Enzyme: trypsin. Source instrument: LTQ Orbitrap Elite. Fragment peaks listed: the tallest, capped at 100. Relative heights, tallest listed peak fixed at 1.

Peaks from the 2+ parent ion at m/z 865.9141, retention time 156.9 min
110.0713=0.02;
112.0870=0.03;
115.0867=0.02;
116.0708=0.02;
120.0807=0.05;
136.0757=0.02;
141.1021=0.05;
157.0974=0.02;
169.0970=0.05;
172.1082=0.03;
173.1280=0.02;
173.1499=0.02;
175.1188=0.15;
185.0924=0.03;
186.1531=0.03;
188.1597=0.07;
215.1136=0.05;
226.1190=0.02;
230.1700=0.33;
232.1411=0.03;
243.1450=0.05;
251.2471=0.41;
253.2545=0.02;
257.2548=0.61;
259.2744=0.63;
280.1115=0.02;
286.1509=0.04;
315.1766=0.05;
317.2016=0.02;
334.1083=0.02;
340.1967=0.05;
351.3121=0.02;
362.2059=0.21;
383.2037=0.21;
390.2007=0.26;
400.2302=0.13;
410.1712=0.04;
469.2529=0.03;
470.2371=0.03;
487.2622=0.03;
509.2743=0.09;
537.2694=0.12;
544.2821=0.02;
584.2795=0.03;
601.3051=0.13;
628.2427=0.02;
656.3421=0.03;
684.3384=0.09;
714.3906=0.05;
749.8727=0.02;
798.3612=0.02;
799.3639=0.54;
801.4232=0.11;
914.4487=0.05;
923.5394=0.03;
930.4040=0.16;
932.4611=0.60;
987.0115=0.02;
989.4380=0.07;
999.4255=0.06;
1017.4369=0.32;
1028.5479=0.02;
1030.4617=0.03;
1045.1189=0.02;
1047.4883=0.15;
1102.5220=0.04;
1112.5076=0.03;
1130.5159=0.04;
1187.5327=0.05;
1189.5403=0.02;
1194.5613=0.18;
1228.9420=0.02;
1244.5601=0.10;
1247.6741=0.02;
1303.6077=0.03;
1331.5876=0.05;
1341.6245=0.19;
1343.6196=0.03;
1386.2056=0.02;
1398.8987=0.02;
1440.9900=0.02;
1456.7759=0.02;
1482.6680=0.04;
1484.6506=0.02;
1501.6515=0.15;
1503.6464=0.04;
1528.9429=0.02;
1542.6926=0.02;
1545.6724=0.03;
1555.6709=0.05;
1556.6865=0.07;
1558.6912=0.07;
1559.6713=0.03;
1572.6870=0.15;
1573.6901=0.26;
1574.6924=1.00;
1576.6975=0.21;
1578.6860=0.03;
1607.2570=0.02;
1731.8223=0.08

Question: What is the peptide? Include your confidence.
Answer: [TMT6plex]-C[Carbamidomethyl]FFDMSIGGSPAGR, very high

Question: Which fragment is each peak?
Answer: 932.46 [y10], 799.36 [b4], 230.17 [intact tag], 1017.44 [b6], 390.20 [b1], 362.21 [a1], 383.20 [y4-NH3], 1341.62 [y13], 1194.56 [y12], 930.40 [b5], 175.12 [y1], 1047.49 [y11], 400.23 [y4], 601.31 [y7], 537.27 [b2], 801.42 [y9], 1244.56 [b9], 509.27 [a2], 684.34 [b3], 989.44 [a6], 999.43 [b6-H2O], 215.11 [y2-NH3], 120.08 [F immonium], 1331.59 [b10], 1187.53 [b8], 714.39 [y8], 169.10 [PA internal], 914.45 [y10-H2O], 141.10 [PA-CO internal], 286.15 [y3-NH3], 1130.52 [b7], 410.17 [FFD internal], 1102.52 [a7], 487.26 [y5], 656.34 [a3], 232.14 [y2], 1303.61 [a10], 1030.46 [y11-NH3], 185.09 [SP internal], 112.09 [R-NH3 immonium], 469.25 [y5-H2O], 584.28 [y7-NH3], 470.24 [y5-NH3], 1112.51 [b7-H2O], 544.28 [y6], 157.10 [SP-CO internal], 226.12 [PAG internal], 334.11 [DMS internal]

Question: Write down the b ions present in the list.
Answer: b1, b2, b3, b4, b5, b6, b7, b8, b9 and b10.

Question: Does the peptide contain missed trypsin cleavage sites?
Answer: None were missed.